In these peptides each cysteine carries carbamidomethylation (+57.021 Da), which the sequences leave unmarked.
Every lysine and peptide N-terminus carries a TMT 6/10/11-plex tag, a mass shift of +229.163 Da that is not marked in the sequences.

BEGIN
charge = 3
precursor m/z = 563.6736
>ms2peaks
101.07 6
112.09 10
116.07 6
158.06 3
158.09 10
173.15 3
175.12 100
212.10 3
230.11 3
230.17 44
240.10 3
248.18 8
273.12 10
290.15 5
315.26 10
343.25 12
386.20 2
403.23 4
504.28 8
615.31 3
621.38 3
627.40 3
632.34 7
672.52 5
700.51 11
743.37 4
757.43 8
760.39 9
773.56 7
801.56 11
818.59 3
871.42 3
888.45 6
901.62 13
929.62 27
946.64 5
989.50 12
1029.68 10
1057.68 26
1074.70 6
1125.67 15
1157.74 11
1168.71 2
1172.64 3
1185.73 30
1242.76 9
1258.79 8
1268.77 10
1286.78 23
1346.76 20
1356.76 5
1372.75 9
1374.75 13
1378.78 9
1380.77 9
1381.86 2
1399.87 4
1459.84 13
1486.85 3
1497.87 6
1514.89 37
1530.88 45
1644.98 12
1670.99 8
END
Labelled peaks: 175.12 [y1 +R] | 290.15 [y2 +D] | 403.23 [y3 +I] | 504.28 [y4 +T] | 632.34 [y5 +Q] | 760.39 [y6 +Q] | 888.45 [y7 +Q] | 989.50 [y8 +T] | 1346.76 [y9 +K] | 343.25 [b1 +I] | 700.51 [b2 +K] | 801.56 [b3 +T] | 929.62 [b4 +Q] | 1057.68 [b5 +Q] | 1185.73 [b6 +Q] | 1286.78 [b7 +T] | 1399.87 [b8 +I] | 1514.89 [b9 +D] | 158.09 [y1-NH3] | 273.12 [y2-NH3] | 386.20 [y3-NH3] | 615.31 [y5-NH3] | 743.37 [y6-NH3] | 871.42 [y7-NH3] | 1168.71 [b6-NH3] | 1268.77 [b7-H2O] | 1381.86 [b8-H2O] | 1497.87 [b9-NH3] | 315.26 [a1] | 672.52 [a2] | 773.56 [a3] | 901.62 [a4] | 1029.68 [a5] | 1157.74 [a6] | 1258.79 [a7] | 212.10 [TQ-H2O internal] | 230.11 [TQ internal] | 101.07 [Q immonium] | 112.09 [R-NH3 immonium] | 230.17 [intact tag]
Plausible peptides:
1. IKTQQQTIDR	99%
Monoisotopic mass: 1687.9987 Da
Error: +0.2 ppm
Cleavages seen: 9 of 9
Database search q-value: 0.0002
Order not shown by the fragments: none

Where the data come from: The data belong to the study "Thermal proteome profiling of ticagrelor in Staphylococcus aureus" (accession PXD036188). The origin of the sample is Staphylococcus aureus. Sample details: tmt mix: ticagrelor doses and temperatures (2D thermal proteome profiling). The digest was prepared with trypsin. Spectra from Q Exactive.